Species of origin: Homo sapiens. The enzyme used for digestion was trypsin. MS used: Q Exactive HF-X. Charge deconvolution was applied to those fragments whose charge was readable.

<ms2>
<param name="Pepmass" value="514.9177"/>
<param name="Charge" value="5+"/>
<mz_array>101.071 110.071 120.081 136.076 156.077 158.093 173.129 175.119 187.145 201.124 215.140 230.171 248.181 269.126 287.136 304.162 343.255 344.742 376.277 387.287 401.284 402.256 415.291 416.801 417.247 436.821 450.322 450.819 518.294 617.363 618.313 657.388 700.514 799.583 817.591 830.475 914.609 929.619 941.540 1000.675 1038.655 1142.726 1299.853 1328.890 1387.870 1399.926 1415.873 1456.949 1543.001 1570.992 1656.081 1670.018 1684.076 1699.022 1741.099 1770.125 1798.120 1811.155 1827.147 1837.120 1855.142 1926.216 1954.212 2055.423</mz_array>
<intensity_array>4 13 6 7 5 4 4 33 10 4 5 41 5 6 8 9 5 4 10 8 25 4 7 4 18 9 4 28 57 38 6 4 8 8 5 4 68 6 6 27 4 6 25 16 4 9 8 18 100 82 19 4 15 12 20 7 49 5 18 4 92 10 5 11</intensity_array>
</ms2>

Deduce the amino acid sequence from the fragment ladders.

With m/z 514.9177 and charge 5+, the precursor has a neutral mass of 2569.552 Da.

Series: y; read from: C-terminus; start: water plus a proton (19.018):
y1 175.119: +156.101 = R
y2 304.162: +129.043 = E
y3 417.247: +113.085 = L/I
y4 518.294: +101.047 = T
y5 617.363: +99.069 = V
y? 830.475: +213.112 = a gap consistent with G + R, or N + V
Step from the final y ion to the whole peptide (MH+): 1740.08 = a stretch of undetermined residues

The b-ion series, read from the N-terminus, with a start of 1.007 (one proton):
b1 343.255: +342.248 = L/I with the terminal +229.16
b2 700.514: +357.259 = K(+229.16)
b3 799.583: +99.069 = V
b4 914.609: +115.026 = tentatively D
b6 1328.890: +414.281 = a gap consistent with G + K(+229.16)
b7 1399.926: +71.036 = A
b8 1456.949: +57.023 = G
b9 1570.992: +114.043 = N
b10 1684.076: +113.084 = L/I
b11 1741.099: +57.023 = G
b12 1798.120: +57.021 = G
b13 1855.142: +57.022 = G
b14 1954.212: +99.070 = V

Putting the steps together: (+229.16)-LK(+229.16)V[115.026][414.281]AGNLGGGVVTLER. This is not a full sequence. L is written for L/I.

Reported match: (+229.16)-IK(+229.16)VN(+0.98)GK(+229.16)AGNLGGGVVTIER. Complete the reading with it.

Gap 115.026 -> N(+0.98) (115.027)
Gap 414.281 -> GK(+229.16) (414.279)
Whole peptide: calculated 2569.552 Da, measured 2569.552.

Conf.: 98%
Annotation:
ion	m/z
y1	175.119
y2	304.162
y3	417.247
y4	518.294
y5	617.363
y8	830.475
b1	343.255
b2	700.514
b3	799.583
b4	914.609
b6	1328.890
b7	1399.926
b8	1456.949
b9	1570.992
b10	1684.076
b11	1741.099
b12	1798.120
b13	1855.142
b14	1954.212
y1-17	158.093
y2-17	287.136
b13-18	1837.120
a9	1543.001
a10	1656.081
a12	1770.125
a13	1827.147
a14	1926.216
internal VT-28	173.129
internal TI-28	187.145
internal VT	201.124
internal TI	215.140
internal GK(+229.16)	415.291
whole tag	230.171